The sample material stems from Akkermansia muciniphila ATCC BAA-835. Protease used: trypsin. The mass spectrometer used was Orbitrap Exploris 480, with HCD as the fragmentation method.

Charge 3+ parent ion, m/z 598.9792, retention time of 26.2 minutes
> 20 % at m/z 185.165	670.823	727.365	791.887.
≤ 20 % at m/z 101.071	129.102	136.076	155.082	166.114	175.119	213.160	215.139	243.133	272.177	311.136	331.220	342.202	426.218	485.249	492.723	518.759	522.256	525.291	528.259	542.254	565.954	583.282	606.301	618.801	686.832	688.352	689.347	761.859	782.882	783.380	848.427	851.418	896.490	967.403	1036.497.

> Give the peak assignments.
175.119 is y_1 +R, 331.220 is y_2 +R, 166.114 is y_2^2, 492.723 is y_8^2, 542.254 is y_9^2 +V, 606.301 is y_10^2 +K, 670.823 is y_11^2 +E, 727.365 is y_12^2 +L, 485.249 is y_12^3, 791.887 is y_13^2 +E, 528.259 is y_13^3, 848.427 is y_14^2 +I, 565.954 is y_14^3, 213.160 is b_2 +VI, 342.202 is b_3 +E, 243.133 is y_4-18^2, 967.403 is y_8-17, 782.882 is y_13-18^2, 783.380 is y_13-17^2, 896.490 is b_8-18, 185.165 is a_2, 101.071 is immonium Q, 136.076 is immonium Y

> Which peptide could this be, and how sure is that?
VIELEKVCQSYGDRR
Conf.: 99%
Likely co-fragmented peptide: QAQEAVREAAEATGQYYVNHR, 4+, precursor 598.54. Ions: 525.291 is y_4, 688.352 is y_5, 851.418 is y_6, 1036.497 is y_8